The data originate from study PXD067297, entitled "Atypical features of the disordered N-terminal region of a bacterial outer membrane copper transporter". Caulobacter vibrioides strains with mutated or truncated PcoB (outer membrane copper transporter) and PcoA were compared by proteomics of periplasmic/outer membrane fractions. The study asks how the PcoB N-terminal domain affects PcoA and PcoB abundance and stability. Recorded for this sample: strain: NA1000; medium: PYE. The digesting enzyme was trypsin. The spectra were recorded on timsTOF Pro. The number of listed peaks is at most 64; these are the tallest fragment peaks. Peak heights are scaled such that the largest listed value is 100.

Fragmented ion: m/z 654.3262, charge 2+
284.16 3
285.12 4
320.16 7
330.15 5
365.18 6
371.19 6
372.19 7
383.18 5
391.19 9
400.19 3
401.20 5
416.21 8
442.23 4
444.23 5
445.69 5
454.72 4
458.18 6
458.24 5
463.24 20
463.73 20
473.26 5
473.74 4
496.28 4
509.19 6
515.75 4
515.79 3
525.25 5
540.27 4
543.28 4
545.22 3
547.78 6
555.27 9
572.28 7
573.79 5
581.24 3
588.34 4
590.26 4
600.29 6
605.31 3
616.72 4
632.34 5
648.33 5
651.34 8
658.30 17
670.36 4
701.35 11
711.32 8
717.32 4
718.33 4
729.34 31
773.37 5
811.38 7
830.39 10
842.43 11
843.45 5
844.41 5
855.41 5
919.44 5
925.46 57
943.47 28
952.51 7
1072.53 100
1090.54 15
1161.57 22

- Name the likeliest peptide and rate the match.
  IEQATDALTFAAG
Estimated confidence: very strong

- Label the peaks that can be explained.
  {"320.16": "int TFA", "365.18": "y4+", "371.19": "b3+", "391.19": "int TFAA", "401.20": "int TDAL", "442.23": "b4+", "543.28": "b5+", "632.34": "y7-H2O+", "658.30": "b6+", "701.35": "a7+", "711.32": "b7-H2O+", "729.34": "b7+", "842.43": "b8+", "919.44": "y10-H2O+", "925.46": "b9-H2O+", "943.47": "b9+", "1072.53": "b10-H2O+", "1090.54": "b10+", "1161.57": "b11+"}

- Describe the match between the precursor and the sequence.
  The calculated m/z equals 654.3275; accordingly, the error equals -2.0 ppm.

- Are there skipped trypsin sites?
  The peptide contains none.

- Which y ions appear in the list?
  y4.